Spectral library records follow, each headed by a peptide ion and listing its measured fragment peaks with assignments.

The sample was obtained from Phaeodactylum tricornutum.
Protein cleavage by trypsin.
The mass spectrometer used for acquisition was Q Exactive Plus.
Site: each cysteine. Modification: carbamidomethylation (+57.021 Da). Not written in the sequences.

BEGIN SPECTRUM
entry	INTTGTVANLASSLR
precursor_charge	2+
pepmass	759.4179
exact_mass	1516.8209
|Peak|m/z (Th)|RA|Ion|
|-----|-----|-----|-----|
|1|110.072|97||
|2|120.081|166||
|3|129.066|31||
|4|129.102|183||
|5|130.086|68||
|6|136.076|183||
|7|143.117|72|int VA-CO|
|8|147.113|58||
|9|155.081|37||
|10|157.133|61||
|11|158.092|41|y1-NH3|
|12|159.076|48|int TG|
|13|159.091|36||
|14|170.092|30||
|15|171.076|45||
|16|171.113|29|int VA|
|17|173.128|32|int TV-CO|
|18|175.119|277|y1|
|19|183.113|149|int TV-H2O|
|20|183.149|35||
|21|185.092|113|int TT-H2O|
|22|186.088|38|int AN|
|23|187.143|40||
|24|188.102|48|int NT-CO|
|25|197.128|38||
|26|198.087|88|int NT-H2O|
|27|199.070|38||
|28|199.180|32||
|29|200.139|115|a2|
|30|201.123|67|int TV|
|31|203.102|57|int TT|
|32|211.107|114|b2-NH3|
|33|212.103|41||
|34|213.086|33||
|35|215.138|48||
|36|216.097|225|int NT|
|37|228.134|570|b2|
|38|230.113|120||
|39|230.149|37||
|40|240.133|40|int GTV-H2O|
|41|242.113|94||
|42|242.150|30||
|43|257.123|53||
|44|258.144|38|int GTV|
|45|281.123|36||
|46|283.175|40||
|47|284.160|35||
|48|285.154|43|int VAN|
|49|288.203|49|y2|
|50|293.160|33||
|51|299.134|51||
|52|299.170|32|int ANL|
|53|311.171|136|b3-H2O|
|54|312.155|39|b3-NH3|
|55|325.150|35||
|56|327.129|36||
|57|329.181|162|b3|
|58|341.181|64||
|59|343.159|65||
|60|356.156|31||
|61|367.196|32||
|62|375.235|71|y3|
|63|385.210|31||
|64|394.208|39||
|65|395.195|45||
|66|412.220|112|b4-H2O|
|67|440.175|36||
|68|442.226|40||
|69|457.204|65||
|70|462.266|190|y4|
|71|469.236|38|b5-H2O|
|72|474.232|42||
|73|533.304|308|y5|
|74|552.279|33||
|75|553.258|38||
|76|556.272|37||
|77|570.283|37|b6-H2O|
|78|624.320|60||
|79|646.388|154|y6|
|80|652.331|33||
|81|663.279|30||
|82|741.398|32||
|83|743.402|39|y7-NH3|
|84|814.442|42|y8-NH3|
|85|831.467|999|y8|
|86|842.438|30||
|87|930.535|450|y9|
|88|1031.585|289|y10|
|89|1070.597|88|y11-H2O|
|90|1071.587|72|y11-NH3|
|91|1088.605|812|y11|
|92|1145.610|30||
|93|1171.640|67|y12-H2O|
|94|1189.652|480|y12|
|95|1246.658|34||
|96|1272.686|66|y13-H2O|
|97|1273.672|35|y13-NH3|
|98|1290.697|375|y13|
|99|1404.707|49||
|100|1415.686|41||
END SPECTRUM
ID confidence: near certain

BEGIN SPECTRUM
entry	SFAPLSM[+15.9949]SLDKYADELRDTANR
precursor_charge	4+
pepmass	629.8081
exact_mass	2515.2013
|Peak|m/z (Th)|RA|Ion|
|-----|-----|-----|-----|
|1|173.128|216|int LS-CO|
|2|175.118|151|y1|
|3|183.148|275|int PL-CO|
|4|187.107|31||
|5|187.144|34||
|6|199.070|36||
|7|199.179|52||
|8|201.122|215|int LS|
|9|207.112|999|a2|
|10|211.143|118|int PL|
|11|212.102|92||
|12|215.138|45|int EL-CO|
|13|216.097|92||
|14|227.174|40||
|15|229.117|32|int LD|
|16|235.107|474|b2|
|17|243.133|33|int EL|
|18|246.155|36||
|19|255.144|36||
|20|258.106|50||
|21|272.169|36||
|22|298.175|41|int PLS|
|23|306.143|71|b3|
|24|311.170|33||
|25|314.205|74||
|26|341.145|45||
|27|358.176|31|y6-NH3++|
|28|359.153|48||
|29|373.216|42||
|30|423.230|174|y7++|
|31|444.257|112||
|32|461.245|110|y4|
|33|487.752|143|y8++|
|34|537.521|33||
|35|538.262|38||
|36|538.786|112||
|37|553.372|50||
|38|553.521|43|y19++++|
|39|553.771|45|y19++++ 13C|
|40|554.024|51|y19++++ 13C2|
|41|557.340|77||
|42|576.275|37|y5|
|43|580.784|106|y10++|
|44|617.371|172||
|45|617.639|32||
|46|618.283|73||
|47|644.371|185||
|48|646.309|109||
|49|662.314|194|y11++|
|50|667.647|160|y17+++|
|51|668.305|48||
|52|681.351|115||
|53|684.003|48||
|54|684.343|70||
|55|701.321|99||
|56|705.343|90|y18+++|
|57|710.355|52||
|58|716.359|111||
|59|723.475|80||
|60|726.361|233|y12++|
|61|730.890|54||
|62|731.384|57||
|63|731.689|31||
|64|737.691|191|y19+++|
|65|757.460|49||
|66|761.370|61|y20+++|
|67|783.876|120|y13++|
|68|787.472|183||
|69|787.908|59||
|70|788.446|32||
|71|811.915|32||
|72|816.455|32||
|73|827.427|40||
|74|828.478|35||
|75|832.362|175||
|76|836.433|282||
|77|840.415|74|y14++|
|78|844.381|35||
|79|875.424|44|y15-NH3++|
|80|883.934|202|y15++|
|81|900.551|33||
|82|915.418|45||
|83|925.450|92|y16-CH4SO++|
|84|945.441|145||
|85|957.461|37|y16++|
|86|957.948|37||
|87|960.463|43||
|88|968.968|233|y17-CH4SO++|
|89|974.499|36|y8|
|90|992.466|35||
|91|1000.970|95|y17++|
|92|1001.460|94||
|93|1016.516|34||
|94|1025.505|84|y18-CH4SO++|
|95|1036.546|40||
|96|1054.591|78||
|97|1057.518|40|y18++|
|98|1058.523|70||
|99|1059.509|47||
|100|1130.508|33||
END SPECTRUM
ID confidence: near certain